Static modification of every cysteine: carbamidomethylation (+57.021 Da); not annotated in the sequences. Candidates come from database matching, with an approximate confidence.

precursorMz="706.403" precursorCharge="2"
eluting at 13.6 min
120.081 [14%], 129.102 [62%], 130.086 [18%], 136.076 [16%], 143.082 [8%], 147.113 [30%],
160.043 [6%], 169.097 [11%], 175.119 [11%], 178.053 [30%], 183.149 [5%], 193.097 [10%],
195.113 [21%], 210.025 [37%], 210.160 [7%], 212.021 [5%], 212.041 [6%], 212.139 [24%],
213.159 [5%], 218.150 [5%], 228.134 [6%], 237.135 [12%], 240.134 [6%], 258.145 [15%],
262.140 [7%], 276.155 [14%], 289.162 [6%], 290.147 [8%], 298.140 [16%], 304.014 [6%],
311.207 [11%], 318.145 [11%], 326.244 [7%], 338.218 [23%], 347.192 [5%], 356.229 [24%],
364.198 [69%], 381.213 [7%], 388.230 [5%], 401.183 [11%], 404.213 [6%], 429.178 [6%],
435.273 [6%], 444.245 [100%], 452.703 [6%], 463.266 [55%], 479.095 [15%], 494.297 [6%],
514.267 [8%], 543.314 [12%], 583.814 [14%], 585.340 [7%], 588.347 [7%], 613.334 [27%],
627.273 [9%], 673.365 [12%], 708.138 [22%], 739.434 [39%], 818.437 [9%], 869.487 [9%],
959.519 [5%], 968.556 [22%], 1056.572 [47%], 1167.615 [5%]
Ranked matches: {"KVQPGYPVVPAEK": 0.99}
Mods: none
Formula: C66H106N16O18
Calculated monoisotopic mass: 1410.7871 Da
Backbone bonds with an ion: 8 of 12
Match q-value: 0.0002
Protein: A-kinase anchor protein 1, mitochondrial (AKAP1, Q92667)
Measured neutral mass: 1410.791 Da
Annotated peaks: 444.25 y4 | 129.10 y1-H2O | 1056.57 y10 | 739.43 y7 | 147.11 y1 | 613.33 int PGYPVV | 356.23 b3 | 338.22 b3-H2O | 968.56 b9 | 130.09 y1-NH3 | 136.08 imm Y | 298.14 int PAE | 258.15 y2-H2O | 583.81 y11-H2O^2 | 276.16 y2 | 673.37 b6 | 543.31 y5 | 318.15 int PGY | 169.10 int PA | 869.49 b8 | 514.27 int PGYPV | 210.16 b2-H2O | 228.13 int VQ | 435.27 b4-H2O | 959.52 y9 | 347.19 y3

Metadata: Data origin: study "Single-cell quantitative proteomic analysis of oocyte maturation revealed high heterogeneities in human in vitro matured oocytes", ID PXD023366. The sample derives from Homo sapiens. Sample details: material: oocyte (single cell); time: metaphase II; treatment: in vitro maturation. Digested with trypsin. The instrument in this experiment was Q Exactive HF; ions were fragmented by HCD.